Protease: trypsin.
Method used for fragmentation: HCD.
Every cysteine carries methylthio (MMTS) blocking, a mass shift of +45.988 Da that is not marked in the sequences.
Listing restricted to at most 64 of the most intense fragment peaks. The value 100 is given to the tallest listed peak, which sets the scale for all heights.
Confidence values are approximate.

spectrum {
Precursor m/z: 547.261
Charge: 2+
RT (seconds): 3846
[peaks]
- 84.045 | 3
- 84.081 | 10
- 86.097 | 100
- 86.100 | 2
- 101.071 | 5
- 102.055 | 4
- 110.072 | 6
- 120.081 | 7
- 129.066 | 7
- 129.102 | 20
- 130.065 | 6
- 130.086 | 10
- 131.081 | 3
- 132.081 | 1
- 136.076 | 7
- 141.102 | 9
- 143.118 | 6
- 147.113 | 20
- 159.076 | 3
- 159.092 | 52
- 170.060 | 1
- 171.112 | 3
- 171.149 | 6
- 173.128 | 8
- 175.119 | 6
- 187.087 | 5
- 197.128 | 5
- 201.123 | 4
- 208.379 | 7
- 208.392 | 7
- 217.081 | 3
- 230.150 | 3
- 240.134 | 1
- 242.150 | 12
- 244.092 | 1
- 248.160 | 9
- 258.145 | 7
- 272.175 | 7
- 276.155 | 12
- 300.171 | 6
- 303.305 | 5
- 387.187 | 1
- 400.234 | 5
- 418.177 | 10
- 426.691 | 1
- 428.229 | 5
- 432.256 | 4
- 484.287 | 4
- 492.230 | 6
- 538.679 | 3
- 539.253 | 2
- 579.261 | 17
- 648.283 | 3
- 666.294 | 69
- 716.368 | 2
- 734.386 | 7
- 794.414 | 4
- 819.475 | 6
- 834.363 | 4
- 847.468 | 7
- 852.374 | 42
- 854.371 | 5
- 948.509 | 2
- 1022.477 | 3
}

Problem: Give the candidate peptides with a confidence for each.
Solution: AGLWSSSEEK, probability 99%

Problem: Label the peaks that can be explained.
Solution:
84.045 → E-H2O immonium
84.081 → K-NH3 immonium
86.097 → L/I immonium
101.071 → a2
102.055 → E immonium
129.066 → b2
129.102 → y1-H2O
130.086 → y1-NH3
143.118 → internal GL-CO
147.113 → y1
159.092 → W immonium
171.112 → internal GL
217.081 → internal SE
242.150 → b3
258.145 → y2-H2O
272.175 → internal LW-CO
276.155 → y2
300.171 → internal LW
387.187 → y3-H2O
400.234 → a4
418.177 → y7-NH3^2
426.691 → y7^2
428.229 → b4
492.230 → y4
579.261 → y5
648.283 → y6-H2O
666.294 → y6
834.363 → y7-H2O
852.374 → y7
1022.477 → y9

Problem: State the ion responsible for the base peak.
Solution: m/z 86.097 corresponds to L/I immonium, i.e. the immonium ion of leucine or isoleucine.

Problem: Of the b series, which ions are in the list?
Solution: b2, b3 and b4.